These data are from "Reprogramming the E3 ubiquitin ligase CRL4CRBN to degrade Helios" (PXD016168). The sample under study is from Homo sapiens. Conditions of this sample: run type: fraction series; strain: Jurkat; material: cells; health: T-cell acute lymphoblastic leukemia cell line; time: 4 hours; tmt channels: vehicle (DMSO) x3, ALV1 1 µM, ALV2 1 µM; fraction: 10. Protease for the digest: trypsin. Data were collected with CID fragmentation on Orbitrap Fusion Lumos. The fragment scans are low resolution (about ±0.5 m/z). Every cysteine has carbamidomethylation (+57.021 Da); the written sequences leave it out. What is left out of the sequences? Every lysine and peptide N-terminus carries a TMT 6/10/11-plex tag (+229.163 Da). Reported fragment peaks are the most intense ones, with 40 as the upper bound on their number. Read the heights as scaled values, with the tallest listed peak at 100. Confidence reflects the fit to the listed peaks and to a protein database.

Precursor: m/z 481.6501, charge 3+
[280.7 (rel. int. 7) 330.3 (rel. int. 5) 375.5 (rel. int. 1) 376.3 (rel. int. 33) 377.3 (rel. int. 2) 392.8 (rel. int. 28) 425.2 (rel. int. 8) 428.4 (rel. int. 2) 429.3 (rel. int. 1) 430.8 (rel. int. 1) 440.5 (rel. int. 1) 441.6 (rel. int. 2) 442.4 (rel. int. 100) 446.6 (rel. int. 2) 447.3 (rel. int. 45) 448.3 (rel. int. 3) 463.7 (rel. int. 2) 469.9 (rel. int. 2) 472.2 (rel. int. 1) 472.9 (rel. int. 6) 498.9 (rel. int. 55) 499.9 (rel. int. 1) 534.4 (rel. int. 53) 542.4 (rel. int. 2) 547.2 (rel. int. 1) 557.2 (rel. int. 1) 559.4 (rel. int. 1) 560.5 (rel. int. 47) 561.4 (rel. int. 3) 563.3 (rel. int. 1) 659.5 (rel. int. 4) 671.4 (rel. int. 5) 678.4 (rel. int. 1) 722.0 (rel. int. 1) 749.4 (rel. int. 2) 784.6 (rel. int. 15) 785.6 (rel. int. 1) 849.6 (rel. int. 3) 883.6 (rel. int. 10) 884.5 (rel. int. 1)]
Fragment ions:
mz,ion
376.3,y1 +K
447.3,y2 +A
560.5,y3 +L
280.7,y3++
659.5,y4 +V
330.3,y4++
671.4,b4
784.6,b5 +I
392.8,b5++
883.6,b6 +V
442.4,b6++
498.9,b7++ +L
534.4,b8++ +A
542.4,y3-H2O
377.3,y1 iso1
448.3,y2 iso1
561.4,y3 iso1
785.6,b5 iso1
884.5,b6 iso1
Putative IDs:
#1 EVVNIVLAK: 0.99
Modifications: only the fixed ones
Formula: C61[13C]8H121N13[15N]2O17
Cleavages seen: 5 of 8
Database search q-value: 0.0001
Source protein: Ligand-dependent nuclear receptor-interacting factor 1 (LRIF1, Q5T3J3)
Location: 410-418
Protein's organism: Homo sapiens
Neutral mass: 1441.928 Da
Order not fixed by the main ion series: E1-N4